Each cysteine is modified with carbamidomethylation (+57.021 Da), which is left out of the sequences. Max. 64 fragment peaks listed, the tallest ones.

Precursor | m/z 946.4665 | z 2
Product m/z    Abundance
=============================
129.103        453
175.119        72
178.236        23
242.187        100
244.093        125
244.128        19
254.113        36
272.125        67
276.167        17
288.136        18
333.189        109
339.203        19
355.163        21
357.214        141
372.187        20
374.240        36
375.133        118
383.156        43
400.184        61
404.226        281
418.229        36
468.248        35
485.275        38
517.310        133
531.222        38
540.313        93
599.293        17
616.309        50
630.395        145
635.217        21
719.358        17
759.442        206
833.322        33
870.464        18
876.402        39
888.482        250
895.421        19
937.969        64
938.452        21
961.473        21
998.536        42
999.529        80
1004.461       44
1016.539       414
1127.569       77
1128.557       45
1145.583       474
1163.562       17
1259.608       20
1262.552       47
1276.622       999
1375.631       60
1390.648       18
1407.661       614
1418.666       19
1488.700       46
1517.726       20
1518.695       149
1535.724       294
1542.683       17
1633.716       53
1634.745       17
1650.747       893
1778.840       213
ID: LKDQMMEQEELIAGTR [firm]
Modified residues: none
Precursor mass error: +0.3 ppm
Explained intensity: 84%
Bonds covered: 15 of 15
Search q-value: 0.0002
Protein's organism: Trichoplusia ni
Neutral mass: 1890.918 Da
Residues whose order the peaks leave open: none
Fragment ions: y1 175.119, b2 242.187, DQ internal 244.093, KD internal 244.128, y2 276.167, y3 333.189, b3-H2O 339.203, b3 357.214, KDQ internal 372.187, DQM internal 375.133, y4 404.226, b4-NH3 468.248, b4 485.275, y5 517.310, b5-NH3 599.293, b5 616.309, y6 630.395, y7 759.442, y8-H2O 870.464, b7 876.402, y8 888.482, y9-H2O 998.536, b8 1004.461, y9 1016.539, y10-H2O 1127.569, y10-NH3 1128.557, y10 1145.583, y11-NH3 1259.608, b10 1262.552, y11 1276.622, b11 1375.631, y12-NH3 1390.648, y12 1407.661, b12 1488.700, y13-H2O 1517.726, y13-NH3 1518.695, y13 1535.724, y14-NH3 1633.716, y14 1650.747, y15 1778.840

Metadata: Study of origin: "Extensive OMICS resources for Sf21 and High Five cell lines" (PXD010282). Organisms in this study: Spodoptera frugiperda and Trichoplusia ni. The sample: strain: High Five; material: cells; extract: tryptic peptides, high pH reversed-phase prefractionated; method: MaxQuant Andromeda peak list, HCD FTMS. For digestion, trypsin was used. Processing: isotope clusters collapsed and converted to charge 1; other peaks left as measured.